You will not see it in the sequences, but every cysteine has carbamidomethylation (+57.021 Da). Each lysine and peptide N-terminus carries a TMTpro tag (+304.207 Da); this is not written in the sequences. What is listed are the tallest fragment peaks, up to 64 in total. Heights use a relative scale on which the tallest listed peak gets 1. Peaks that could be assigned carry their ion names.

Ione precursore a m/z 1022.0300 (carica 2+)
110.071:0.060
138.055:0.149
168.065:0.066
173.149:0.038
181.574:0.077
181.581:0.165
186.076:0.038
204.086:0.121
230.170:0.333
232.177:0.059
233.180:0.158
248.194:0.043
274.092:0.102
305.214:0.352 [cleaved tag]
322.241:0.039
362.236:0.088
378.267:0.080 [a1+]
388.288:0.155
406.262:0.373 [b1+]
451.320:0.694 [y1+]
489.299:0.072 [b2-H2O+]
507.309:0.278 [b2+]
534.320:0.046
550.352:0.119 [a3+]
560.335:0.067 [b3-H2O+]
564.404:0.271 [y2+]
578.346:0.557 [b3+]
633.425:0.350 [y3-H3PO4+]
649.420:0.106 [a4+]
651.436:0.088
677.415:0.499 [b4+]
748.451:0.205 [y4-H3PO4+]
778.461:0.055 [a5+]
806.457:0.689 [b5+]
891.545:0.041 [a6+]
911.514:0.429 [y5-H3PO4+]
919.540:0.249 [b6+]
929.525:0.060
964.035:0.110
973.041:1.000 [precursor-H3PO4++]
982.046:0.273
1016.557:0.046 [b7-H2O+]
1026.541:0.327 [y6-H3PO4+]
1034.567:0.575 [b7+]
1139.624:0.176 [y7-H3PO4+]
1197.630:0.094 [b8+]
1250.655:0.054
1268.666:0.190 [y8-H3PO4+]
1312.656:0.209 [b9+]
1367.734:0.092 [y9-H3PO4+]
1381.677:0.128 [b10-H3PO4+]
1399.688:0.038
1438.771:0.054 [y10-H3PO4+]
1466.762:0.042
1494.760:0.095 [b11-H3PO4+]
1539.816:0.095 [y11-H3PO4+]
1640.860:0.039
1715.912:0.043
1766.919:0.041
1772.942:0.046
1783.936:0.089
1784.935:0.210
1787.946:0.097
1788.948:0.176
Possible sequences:
  TTAVEIDYDS(ph)LK | firm, 99%
Modified residues: phosphorylation on S10
Elemental formula: C75[13C]14H146N15[15N]4O32P
Monoisotopic mass: 2042.0470 Da
Precursor mass error: -0.8 ppm
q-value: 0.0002
Protein match: FYN-binding protein 1 (Fyb1, O35601)
Protein's organism: Mus musculus
Observed mass: 2042.045 Da

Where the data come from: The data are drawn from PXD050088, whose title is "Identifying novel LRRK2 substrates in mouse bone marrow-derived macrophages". The analysed material came from Mus musculus. Sample conditions: material: bone marrow-derived macrophages. Digestion was done with trypsin. The mass spectrometer used was Orbitrap Eclipse, with HCD as the fragmentation method.